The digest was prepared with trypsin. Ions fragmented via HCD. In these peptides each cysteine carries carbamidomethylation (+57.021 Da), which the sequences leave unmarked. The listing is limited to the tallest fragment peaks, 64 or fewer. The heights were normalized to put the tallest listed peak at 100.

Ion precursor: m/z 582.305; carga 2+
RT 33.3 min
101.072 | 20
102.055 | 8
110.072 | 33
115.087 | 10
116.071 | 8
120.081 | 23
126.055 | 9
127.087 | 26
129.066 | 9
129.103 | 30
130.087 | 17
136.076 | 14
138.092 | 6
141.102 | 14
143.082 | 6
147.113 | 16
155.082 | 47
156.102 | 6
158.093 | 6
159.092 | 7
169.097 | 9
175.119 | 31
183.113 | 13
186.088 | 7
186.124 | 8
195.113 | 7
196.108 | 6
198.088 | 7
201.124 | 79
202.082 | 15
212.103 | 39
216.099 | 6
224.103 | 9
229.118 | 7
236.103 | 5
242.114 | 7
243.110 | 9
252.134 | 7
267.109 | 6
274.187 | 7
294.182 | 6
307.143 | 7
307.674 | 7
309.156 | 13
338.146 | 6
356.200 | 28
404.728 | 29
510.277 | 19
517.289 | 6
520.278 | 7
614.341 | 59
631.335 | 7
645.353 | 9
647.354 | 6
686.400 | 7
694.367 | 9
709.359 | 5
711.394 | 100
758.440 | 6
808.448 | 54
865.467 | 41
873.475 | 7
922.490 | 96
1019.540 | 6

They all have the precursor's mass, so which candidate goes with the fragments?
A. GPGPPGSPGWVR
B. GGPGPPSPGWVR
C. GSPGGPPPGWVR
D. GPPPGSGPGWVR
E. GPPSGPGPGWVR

C = GSPGGPPPGWVR. Ion types: b and y; matched: 7 for A, 5 for B, 13 for C, 6 for D and 6 for E.

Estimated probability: 99%
Identified fragments: 175.119 y1 | 274.187 y2 | 517.289 y4 | 614.341 y5 | 711.394 y6 | 356.200 y6^2+ | 808.448 y7 | 404.728 y7^2+ | 865.467 y8 | 922.490 y9 | 1019.540 y10 | 510.277 y10^2+ | 242.114 b3 | 158.093 y1-17 | 694.367 y6-17 | 224.103 b3-18 | 338.146 b5-18 | 127.087 PG-28 internal | 155.082 PG internal | 195.113 PP internal | 212.103 PGG internal | 252.134 GPP internal | 309.156 PGGP internal | 159.092 Imm-W